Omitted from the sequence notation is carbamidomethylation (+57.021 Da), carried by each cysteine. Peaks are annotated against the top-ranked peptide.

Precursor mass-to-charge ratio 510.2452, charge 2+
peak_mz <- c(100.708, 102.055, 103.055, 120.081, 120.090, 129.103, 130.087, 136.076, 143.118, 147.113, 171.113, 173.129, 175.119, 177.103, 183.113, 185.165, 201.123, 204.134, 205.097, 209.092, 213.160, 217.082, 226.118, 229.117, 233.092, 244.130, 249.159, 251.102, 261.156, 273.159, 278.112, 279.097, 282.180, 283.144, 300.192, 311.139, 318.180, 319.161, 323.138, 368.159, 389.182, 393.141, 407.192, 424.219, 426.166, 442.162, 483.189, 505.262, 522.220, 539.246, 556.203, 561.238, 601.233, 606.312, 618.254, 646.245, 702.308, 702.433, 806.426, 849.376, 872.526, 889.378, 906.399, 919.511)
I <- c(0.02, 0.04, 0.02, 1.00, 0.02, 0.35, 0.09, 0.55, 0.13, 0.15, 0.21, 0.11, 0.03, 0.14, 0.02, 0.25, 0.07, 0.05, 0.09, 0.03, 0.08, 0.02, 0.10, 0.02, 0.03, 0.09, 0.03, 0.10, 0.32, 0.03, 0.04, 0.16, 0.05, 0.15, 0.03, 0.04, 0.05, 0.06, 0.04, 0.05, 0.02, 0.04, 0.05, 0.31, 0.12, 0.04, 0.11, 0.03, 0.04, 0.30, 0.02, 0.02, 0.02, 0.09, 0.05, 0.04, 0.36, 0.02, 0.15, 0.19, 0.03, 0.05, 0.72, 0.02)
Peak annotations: 147.113 y1, 261.156 y2, 424.219 y3, 539.246 y4, 702.308 y5, 849.376 y6, 906.399 y7, 171.113 b2, 318.180 b3, 129.103 y1-18, 130.087 y1-17, 244.130 y2-17, 407.192 y3-17, 522.220 y4-17, 889.378 y7-17, 143.118 a2, 177.103 int(GF-28), 205.097 int(GF), 251.102 int(YD-28), 278.112 int(YN), 279.097 int(YD), 283.144 int(FY-28), 311.139 int(FY), 368.159 int(GFY), 393.141 int(DYN), 426.166 int(FYD), 442.162 int(YDY), 483.189 int(GFYD), 556.203 int(YDYN), 120.081 imm(F), 136.076 imm(Y)
Proposed peptide: IGFYDYNK - confident, 99%
Modifications: none; Formula: C49H66N10O14; Precursor error: -0.1 ppm; Matched intensity: 79%; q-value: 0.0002; Source protein: 3-hydroxybutyryl-CoA dehydrogenase (hbd, P45364); Position in protein: 274-281; Taxon: Clostridioides difficile

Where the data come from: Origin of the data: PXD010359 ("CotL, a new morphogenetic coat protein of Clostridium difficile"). The biological source of the sample is Clostridioides difficile 630. Conditions of this sample: strain: 630; material: spores; extract: total spore proteins, urea 8 M. Cleavage enzyme: trypsin. Spectra from Q Exactive HF, fragmentation method HCD.